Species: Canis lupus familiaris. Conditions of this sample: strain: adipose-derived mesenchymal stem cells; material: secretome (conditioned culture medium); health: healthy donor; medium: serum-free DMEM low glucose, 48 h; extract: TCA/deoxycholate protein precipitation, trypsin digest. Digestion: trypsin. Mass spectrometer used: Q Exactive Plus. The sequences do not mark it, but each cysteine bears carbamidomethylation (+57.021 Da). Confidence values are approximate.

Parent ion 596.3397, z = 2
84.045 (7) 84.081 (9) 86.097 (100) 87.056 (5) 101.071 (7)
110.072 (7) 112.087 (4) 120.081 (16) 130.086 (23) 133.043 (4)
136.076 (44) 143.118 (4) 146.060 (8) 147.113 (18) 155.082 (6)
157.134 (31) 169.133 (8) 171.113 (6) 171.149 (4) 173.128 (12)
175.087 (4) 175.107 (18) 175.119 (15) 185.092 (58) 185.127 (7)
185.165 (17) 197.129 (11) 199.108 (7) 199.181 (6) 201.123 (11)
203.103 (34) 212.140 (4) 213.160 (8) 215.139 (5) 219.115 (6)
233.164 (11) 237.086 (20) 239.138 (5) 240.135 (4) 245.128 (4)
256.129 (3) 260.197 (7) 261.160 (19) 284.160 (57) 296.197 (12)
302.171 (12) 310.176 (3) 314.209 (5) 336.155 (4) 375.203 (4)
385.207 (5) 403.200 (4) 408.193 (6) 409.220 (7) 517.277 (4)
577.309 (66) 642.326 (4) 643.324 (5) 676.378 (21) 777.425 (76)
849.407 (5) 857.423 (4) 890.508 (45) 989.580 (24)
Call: TTVITVPTGFR [0.99]
Mods: none
Calculated mass: 1190.6659 Da
Matched intensity: 67%
Bonds covered: 6 of 10
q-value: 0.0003
Order not fixed by the main ion series: P7-F10
Labelled peaks:
84.045 (7)(?) 84.081 (9)(?) 86.097 (100)(imm(L/I)) 87.056 (5)(?) 101.071 (7)(?)
110.072 (7)(?) 112.087 (4)(imm(R-NH3)) 120.081 (16)(imm(F)) 130.086 (23)(?) 133.043 (4)(?)
136.076 (44)(?) 143.118 (4)(?) 146.060 (8)(?) 147.113 (18)(?) 155.082 (6)(?)
157.134 (31)(?) 169.133 (8)(VP-CO internal) 171.113 (6)(PT-CO internal) 171.149 (4)(?) 173.128 (12)(TV-CO internal)
175.087 (4)(?) 175.107 (18)(a2) 175.119 (15)(y1) 185.092 (58)(b2-H2O) 185.127 (7)(?)
185.165 (17)(VI-CO internal) 197.129 (11)(VP internal) 199.108 (7)(PT internal) 199.181 (6)(?) 201.123 (11)(TV internal)
203.103 (34)(b2) 212.140 (4)(?) 213.160 (8)(VI internal) 215.139 (5)(IT internal) 219.115 (6)(?)
233.164 (11)(?) 237.086 (20)(?) 239.138 (5)(?) 240.135 (4)(?) 245.128 (4)(?)
256.129 (3)(PTG internal) 260.197 (7)(?) 261.160 (19)(?) 284.160 (57)(b3-H2O) 296.197 (12)(TVI-H2O internal)
302.171 (12)(b3) 310.176 (3)(?) 314.209 (5)(TVI internal) 336.155 (4)(?) 375.203 (4)(?)
385.207 (5)(?) 403.200 (4)(PTGF internal) 408.193 (6)(?) 409.220 (7)(?) 517.277 (4)(?)
577.309 (66)(y5) 642.326 (4)(?) 643.324 (5)(?) 676.378 (21)(y6) 777.425 (76)(y7)
849.407 (5)(?) 857.423 (4)(?) 890.508 (45)(y8) 989.580 (24)(y9)